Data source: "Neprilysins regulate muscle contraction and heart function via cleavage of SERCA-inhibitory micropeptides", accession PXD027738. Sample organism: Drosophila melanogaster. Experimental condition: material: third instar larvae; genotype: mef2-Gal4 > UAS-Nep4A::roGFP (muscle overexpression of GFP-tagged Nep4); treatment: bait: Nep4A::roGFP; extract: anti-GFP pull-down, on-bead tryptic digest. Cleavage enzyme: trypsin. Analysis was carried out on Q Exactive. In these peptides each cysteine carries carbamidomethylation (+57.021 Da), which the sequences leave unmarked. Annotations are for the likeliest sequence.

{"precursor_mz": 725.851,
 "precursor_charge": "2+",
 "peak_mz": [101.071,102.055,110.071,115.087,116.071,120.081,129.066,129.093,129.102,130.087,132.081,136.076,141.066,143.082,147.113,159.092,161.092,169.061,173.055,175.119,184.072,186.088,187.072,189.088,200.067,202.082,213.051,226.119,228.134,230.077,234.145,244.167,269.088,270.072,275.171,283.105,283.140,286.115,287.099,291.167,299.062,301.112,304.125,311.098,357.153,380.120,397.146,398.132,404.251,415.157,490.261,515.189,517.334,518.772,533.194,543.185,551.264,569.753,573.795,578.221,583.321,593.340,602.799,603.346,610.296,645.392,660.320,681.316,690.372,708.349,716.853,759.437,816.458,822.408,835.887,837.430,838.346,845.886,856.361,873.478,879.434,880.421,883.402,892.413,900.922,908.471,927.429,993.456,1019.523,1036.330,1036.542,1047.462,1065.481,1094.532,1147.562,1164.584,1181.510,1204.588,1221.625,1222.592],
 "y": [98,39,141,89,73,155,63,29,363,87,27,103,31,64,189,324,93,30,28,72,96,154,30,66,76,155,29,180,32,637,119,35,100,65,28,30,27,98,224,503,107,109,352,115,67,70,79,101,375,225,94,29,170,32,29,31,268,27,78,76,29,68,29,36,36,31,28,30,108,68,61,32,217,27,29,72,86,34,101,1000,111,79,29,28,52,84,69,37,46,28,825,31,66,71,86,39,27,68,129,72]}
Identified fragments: y1+ at 147.11 | y2+ at 234.15 | y3+ at 291.17 | y4+ at 404.25 | y5+ at 517.33 | y6+ at 645.39 | y7+ at 759.44 | y8+ at 816.46 | y9+ at 873.48 | y10+ at 1036.54 | y10++ at 518.77 | y12+ at 1221.63 | b2+ at 230.08 | b3+ at 287.10 | b4+ at 415.16 | b5+ at 578.22 | y1-H2O+ at 129.10 | y1-NH3+ at 130.09 | y10-NH3+ at 1019.52 | y11-H2O++ at 573.80 | y12-NH3+ at 1204.59 | y12-NH3++ at 602.80 | y13-NH3++ at 660.32 | b2-NH3+ at 213.05 | b3-H2O+ at 269.09 | b3-NH3+ at 270.07 | b4-H2O+ at 397.15 | b4-NH3+ at 398.13 | a2+ at 202.08 | internal DG at 173.06 | internal GQ at 186.09 | internal DGQ at 301.11 | internal GGNQ at 357.15 | Imm-Q at 101.07 | Imm-Y at 136.08
Peptide candidates:
  NDGQYGGNQLLGSK	0.99
Mods: none | Chemical formula: C60H95N19O23 | Bonds covered: 12 of 13 | Measured neutral mass: 1449.687 Da